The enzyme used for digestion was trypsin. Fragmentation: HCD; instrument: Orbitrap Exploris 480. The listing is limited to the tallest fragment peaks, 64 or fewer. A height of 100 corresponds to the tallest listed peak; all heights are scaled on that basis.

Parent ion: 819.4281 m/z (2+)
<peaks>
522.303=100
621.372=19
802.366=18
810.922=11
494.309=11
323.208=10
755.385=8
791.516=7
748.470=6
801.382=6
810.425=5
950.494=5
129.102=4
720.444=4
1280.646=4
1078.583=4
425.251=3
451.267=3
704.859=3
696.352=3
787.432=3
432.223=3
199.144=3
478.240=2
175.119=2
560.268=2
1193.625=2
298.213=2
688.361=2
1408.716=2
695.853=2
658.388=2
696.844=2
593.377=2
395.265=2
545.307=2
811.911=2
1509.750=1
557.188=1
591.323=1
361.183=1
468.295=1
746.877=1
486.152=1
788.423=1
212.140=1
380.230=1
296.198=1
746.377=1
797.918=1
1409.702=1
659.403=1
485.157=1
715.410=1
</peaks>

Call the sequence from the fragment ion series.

The neutral mass is 1636.842 Da for the 2+ precursor at m/z 819.4281.

Start at 19.018 (water plus a proton) and follow the y series from the C-terminus:
y1 175.119: +156.101 = R
y(n) 361.183: +186.064 = a gap that fits W, or A + D, or E + G (order open)
y(n) 432.223: +71.040 = A
y(n) 545.307: +113.084 = L/I
y(n) 658.388: +113.081 = L/I
y(n) 787.432: +129.044 = E
y(n) 950.494: +163.062 = Y
y(n) 1078.583: +128.089 = K
y(n) 1193.625: +115.042 = D
y(n) 1280.646: +87.021 = S
y(n) 1408.716: +128.070 = Q
y(n) 1509.750: +101.034 = T
From the end of the y ladder to the whole peptide (MH+): 128.10 = K

Series: b; read from: N-terminus; start: a proton (1.007):
b(n) 560.268: +559.261 = unidentified residues
b(n) 688.361: +128.093 = K

What the steps support is KTQSDKYELLA[186.064]R; they leave the rest open. Leu and Ile weigh the same, so both are written L.

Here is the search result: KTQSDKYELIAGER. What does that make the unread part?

186.064 Da is GE, whose residues add up to 186.064.
The whole peptide comes to 1636.842 Da, against 1636.842 measured.

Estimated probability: 99%
Fragment matches: 810.922 (precursor-NH3 2+), 755.385 (y13 2+), 810.425 (precursor-H2O 2+), 950.494 (y8), 1280.646 (y11), 1078.583 (y9), 704.859 (y12 2+), 696.352 (y12-NH3 2+), 787.432 (y7), 432.223 (y4), 175.119 (y1), 560.268 (b5), 1193.625 (y10), 298.213 (int LIA), 688.361 (b6), 1408.716 (y12), 695.853 (y12-H2O 2+), 658.388 (y6), 545.307 (y5), 1509.750 (y13), 361.183 (y3), 746.877 (y13-NH3 2+), 212.140 (b2-H2O), 746.377 (y13-H2O 2+)